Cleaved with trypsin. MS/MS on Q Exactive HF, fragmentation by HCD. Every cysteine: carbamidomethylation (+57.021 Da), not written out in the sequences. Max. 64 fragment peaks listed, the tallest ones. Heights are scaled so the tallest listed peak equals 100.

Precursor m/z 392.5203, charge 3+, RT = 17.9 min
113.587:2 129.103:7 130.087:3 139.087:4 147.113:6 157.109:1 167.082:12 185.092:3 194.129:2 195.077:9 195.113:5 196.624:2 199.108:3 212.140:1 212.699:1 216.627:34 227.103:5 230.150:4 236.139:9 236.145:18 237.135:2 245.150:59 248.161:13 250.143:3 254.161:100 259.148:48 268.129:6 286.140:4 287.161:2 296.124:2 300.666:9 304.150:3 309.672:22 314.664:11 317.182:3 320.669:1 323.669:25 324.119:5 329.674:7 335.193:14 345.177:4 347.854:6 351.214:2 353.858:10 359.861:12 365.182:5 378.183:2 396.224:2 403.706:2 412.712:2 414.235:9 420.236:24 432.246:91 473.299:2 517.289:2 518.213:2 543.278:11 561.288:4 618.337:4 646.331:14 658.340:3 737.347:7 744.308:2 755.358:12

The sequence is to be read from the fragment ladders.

Given a precursor m/z of 392.5203 and a charge of 3+, the neutral mass equals 1174.539 Da.

Reading from the C-terminal end, the y series starts at water plus a proton (19.018):
y1 147.113: +128.095 = K
y2 248.161: +101.048 = T
y3 335.193: +87.032 = S
y4 432.246: +97.053 = P
y5 561.288: +129.042 = E
y6 658.340: +97.052 = P
MH+ exceeds the last y ion by 517.21, corresponding to residues left unassigned

Series: b; read from: N-terminus; start: a proton (1.007):
b2 254.161: +253.154 = a gap that may be P + R (this step gives no order)
b3 351.214: +97.053 = P
b4 518.213: +166.999 = S(+79.97)
b6 744.308: +226.095 = a gap that may be E + P (this step gives no order)

So far the sequence reads [253.154]PS(+79.97)PEPSTK, with masses in place of the unread parts.

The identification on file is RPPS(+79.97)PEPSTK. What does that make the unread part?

253.154 = RP (calculated 253.154)
Whole peptide: calculated 1174.538 Da, measured 1174.539.

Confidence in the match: firm
What each peak is: 147.113: y1 | 248.161: y2 | 335.193: y3 | 432.246: y4 | 216.627: y4++ | 561.288: y5 | 658.340: y6 | 329.674: y6++ | 254.161: b2 | 351.214: b3 | 518.213: b4 | 744.308: b6 | 129.103: y1-H2O | 130.087: y1-NH3 | 230.150: y2-H2O | 317.182: y3-H2O | 414.235: y4-H2O | 543.278: y5-H2O | 320.669: y6-H2O++ | 412.712: y8-H3PO4++ | 237.135: b2-NH3 | 420.236: b4-H3PO4 | 517.289: b5-H3PO4 | 259.148: b5-H3PO4++ | 646.331: b6-H3PO4 | 323.669: b6-H3PO4++ | 359.861: precursor-H3PO4+++ | 167.082: int(PS-H2O) | 185.092: int(PS) | 195.113: int(PP) | 199.108: int(PE-CO) | 227.103: int(PE) | 268.129: int(PST-H2O) | 286.140: int(PST)